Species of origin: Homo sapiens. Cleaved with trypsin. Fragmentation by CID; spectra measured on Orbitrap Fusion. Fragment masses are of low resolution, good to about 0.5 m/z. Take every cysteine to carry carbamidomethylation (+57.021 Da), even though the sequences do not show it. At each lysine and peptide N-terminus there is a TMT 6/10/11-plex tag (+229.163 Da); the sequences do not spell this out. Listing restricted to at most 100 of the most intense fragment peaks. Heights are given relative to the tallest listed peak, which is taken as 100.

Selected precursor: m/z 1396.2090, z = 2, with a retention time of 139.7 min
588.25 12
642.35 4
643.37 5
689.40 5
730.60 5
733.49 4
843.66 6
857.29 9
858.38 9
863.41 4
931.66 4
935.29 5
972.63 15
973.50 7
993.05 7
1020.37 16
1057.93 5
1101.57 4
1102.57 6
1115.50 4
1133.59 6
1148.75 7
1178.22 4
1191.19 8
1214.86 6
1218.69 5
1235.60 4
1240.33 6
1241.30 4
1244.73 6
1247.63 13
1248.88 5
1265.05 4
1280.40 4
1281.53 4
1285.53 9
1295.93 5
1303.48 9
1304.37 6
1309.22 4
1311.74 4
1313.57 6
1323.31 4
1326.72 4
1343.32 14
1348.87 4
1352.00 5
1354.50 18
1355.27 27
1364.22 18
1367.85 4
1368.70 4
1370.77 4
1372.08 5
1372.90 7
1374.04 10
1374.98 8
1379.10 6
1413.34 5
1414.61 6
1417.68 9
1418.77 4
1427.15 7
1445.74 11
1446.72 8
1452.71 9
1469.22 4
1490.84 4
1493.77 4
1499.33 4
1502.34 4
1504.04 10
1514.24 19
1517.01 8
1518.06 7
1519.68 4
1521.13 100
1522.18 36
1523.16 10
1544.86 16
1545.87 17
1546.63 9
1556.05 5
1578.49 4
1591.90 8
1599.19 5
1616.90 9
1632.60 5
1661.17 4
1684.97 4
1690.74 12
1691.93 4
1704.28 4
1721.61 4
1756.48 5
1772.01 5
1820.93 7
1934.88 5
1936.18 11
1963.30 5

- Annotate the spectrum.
  y5 at 588.25; b4 at 643.37; b6 at 843.66; y8 at 857.29; b7 at 972.63; b7 isotope at 973.50; y9 at 1020.37; b8 at 1101.57; y10-H2O at 1115.50; y10 at 1133.59; y11 at 1247.63; y13 at 1417.68; y13 isotope at 1418.77; b11 at 1445.74; b11 isotope at 1446.72; b12 at 1544.86; b12 isotope at 1545.87; y15 at 1690.74; y15 isotope at 1691.93; b14 at 1772.01; b15 at 1934.88

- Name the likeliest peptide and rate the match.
  ITAQSIEELCAVNLYGPDAQVDR
Posterior probability: 99%

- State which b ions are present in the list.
  b4, b6, b7, b8, b11, b12, b14 and b15.

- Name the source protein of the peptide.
  DNA-dependent protein kinase catalytic subunit (PRKDC, P78527), residues 1423 to 1445.

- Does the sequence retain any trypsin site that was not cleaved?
  No missed cleavages.

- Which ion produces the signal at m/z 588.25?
  Identity of m/z 588.25: y5 - the last 5 residues (AQVDR), charge 1+.